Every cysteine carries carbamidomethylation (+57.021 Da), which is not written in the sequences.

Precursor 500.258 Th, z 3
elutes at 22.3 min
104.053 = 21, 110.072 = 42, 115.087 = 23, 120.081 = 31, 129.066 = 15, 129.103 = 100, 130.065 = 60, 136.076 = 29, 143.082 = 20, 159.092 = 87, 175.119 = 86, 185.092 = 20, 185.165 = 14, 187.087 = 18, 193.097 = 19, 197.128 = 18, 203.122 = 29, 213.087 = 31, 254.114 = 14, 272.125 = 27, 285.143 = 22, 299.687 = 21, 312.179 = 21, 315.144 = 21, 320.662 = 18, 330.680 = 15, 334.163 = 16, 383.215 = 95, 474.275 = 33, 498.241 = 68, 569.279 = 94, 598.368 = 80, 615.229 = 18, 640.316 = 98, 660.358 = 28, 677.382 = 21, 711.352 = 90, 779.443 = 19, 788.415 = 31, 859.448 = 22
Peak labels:
| m/z | ion |
|---|---|
| 175.119 | y1 |
| 312.179 | y2 |
| 383.215 | y3 |
| 498.241 | y4 |
| 569.279 | y5 |
| 285.143 | y5(2+) |
| 640.316 | y6 |
| 320.662 | y6(2+) |
| 711.352 | y7 |
| 474.275 | b4 |
| 660.358 | b5 |
| 330.680 | b5(2+) |
| 788.415 | b6 |
| 859.448 | b7 |
| 115.087 | internal AA-CO |
| 143.082 | internal AA |
| 315.144 | internal WQ |
| 104.053 | imm(M) |
| 110.072 | imm(H) |
| 159.092 | imm(W) |
Proposed peptides:
- KLTMWQAAADAHR - 99%
Chemical formula: C65H103N21O18S; Calculated mass: 1497.7511 Da; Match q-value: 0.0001; Protein match: Lipoprotein (MXAN_6709, Q1CXP7); Organism: Myxococcus xanthus; Neutral mass: 1497.752 Da

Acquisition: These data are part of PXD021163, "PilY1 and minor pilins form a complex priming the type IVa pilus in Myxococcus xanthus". organism=Myxococcus xanthus DK 1622. Recorded for this sample: strain: DK1622 derivative. For digestion, trypsin was used. Which instrument? Q Exactive.